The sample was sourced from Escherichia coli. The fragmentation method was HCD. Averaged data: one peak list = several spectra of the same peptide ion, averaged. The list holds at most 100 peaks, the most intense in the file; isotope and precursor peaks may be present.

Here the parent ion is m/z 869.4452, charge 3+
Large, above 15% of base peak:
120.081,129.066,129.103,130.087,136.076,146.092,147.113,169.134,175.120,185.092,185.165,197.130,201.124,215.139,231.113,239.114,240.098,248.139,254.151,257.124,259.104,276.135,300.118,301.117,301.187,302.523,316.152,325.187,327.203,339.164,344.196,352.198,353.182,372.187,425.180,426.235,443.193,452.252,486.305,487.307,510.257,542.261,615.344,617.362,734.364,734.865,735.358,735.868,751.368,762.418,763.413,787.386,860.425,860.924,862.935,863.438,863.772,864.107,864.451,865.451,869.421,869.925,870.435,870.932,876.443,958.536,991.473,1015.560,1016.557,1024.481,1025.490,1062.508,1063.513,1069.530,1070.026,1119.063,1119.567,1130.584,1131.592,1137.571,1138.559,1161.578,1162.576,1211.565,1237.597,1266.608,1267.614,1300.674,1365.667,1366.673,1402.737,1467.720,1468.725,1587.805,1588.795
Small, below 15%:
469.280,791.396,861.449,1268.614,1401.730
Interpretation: QQIVADNIHGETGLDGPVFEPLTR
Confidence: secure, 99%
Modified residues: none; Explained intensity: 44%; Bonds covered: 14 of 23; Protein match: Pyrimidine-specific ribonucleoside hydrolase RihB (rihB, P33022); Species: Escherichia coli; Residues whose order the peaks leave open: A5-I8, G10-E11, G13-L14, P17-V18, P21-T23
Fragment assignments: imm F 120.081, int PV-CO 169.134, y1 175.120, int PV 197.130, int LT 215.139, b2-H2O 239.114, b2-NH3 240.098, int GPV 254.151, b2 257.124, int ADN 301.117, int PVF 344.196, b3-H2O 352.198, b3-NH3 353.182, int HGET 425.180, b4-NH3 452.252, b4 469.280, y4 486.305, y4 isotope 487.307, y5 615.344, b7-H2O 751.368, y6 762.418, y6 isotope 763.413, b15-H2O++ 787.386, y16++ 862.935, p-H2O+++ 863.438, p-H2O+++ isotope 863.772, p-H2O+++ 2nd isotope 864.107, b8-H2O 864.451, b8-H2O isotope 865.451, y8 958.536, y9 1015.560, y9 isotope 1016.557, y20++ 1069.530, y20++ isotope 1070.026, y21++ 1119.063, y21++ isotope 1119.567, y10 1130.584, y10 isotope 1131.592, y12 1300.674, y13 1401.730, y13 isotope 1402.737, y15 1587.805, y15 isotope 1588.795